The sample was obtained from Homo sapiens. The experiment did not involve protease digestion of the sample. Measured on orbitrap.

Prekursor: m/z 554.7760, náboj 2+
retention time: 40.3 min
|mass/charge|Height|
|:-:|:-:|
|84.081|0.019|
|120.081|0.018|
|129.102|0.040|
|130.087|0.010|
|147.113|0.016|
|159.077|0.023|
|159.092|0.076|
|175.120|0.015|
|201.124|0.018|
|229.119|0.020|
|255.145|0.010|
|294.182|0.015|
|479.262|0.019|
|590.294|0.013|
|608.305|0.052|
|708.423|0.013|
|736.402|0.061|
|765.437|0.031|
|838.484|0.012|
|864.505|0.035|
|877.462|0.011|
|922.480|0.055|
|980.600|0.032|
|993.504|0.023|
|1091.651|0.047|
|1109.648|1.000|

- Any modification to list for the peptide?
  No.

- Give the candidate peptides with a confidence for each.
  1. DAWKEGQFK (99%)

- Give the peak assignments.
  84.081 = imm. K-17, 120.081 = imm. F, 129.102 = y1-18, 130.087 = y1-17, 147.113 = y1, 159.077 = a2, 159.092 = imm. W, 294.182 = y2, 479.262 = y4, 590.294 = y5-18, 608.305 = y5, 736.402 = y6, 922.480 = y7

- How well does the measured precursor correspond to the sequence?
  From the calculated m/z, 554.7747, an error of +2.3 ppm follows.